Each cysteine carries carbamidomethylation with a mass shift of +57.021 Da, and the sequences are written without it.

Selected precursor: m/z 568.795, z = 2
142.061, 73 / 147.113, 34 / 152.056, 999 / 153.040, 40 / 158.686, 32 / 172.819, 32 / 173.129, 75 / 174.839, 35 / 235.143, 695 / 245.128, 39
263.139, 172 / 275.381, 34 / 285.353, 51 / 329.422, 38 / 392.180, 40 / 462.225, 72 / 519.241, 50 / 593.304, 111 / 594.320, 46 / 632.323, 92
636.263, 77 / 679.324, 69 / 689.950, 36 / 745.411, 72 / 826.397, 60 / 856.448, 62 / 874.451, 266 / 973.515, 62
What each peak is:
mz,ion
147.113,y1 +K
519.241,y4 +DQE
632.323,y5 +I
745.411,y6 +I
874.451,y7 +E
973.515,y8 +V
263.139,b2 +YV
392.180,b3 +E
856.448,y7-H2O
245.128,b2-H2O
235.143,a2
Peptide candidates:
1. YVEIIDQEK (confidence 99%)
Modified residues: none
Molecular formula: C51H81N11O18
Bonds covered: 6 of 8
Protein: FACT complex subunit spt-16 (spt-16, Q9N5R9)
Position in protein: 199-207
Taxon: Caenorhabditis elegans
Observed mass: 1135.575 Da
Residues whose order the peaks leave open: D6-E8

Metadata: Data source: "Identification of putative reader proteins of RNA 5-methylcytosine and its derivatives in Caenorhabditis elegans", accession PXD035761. Species: Caenorhabditis elegans. The proteins underwent trypsin digestion. Acquisition was done on Q Exactive. Note that fragments of known charge are reported as if singly charged.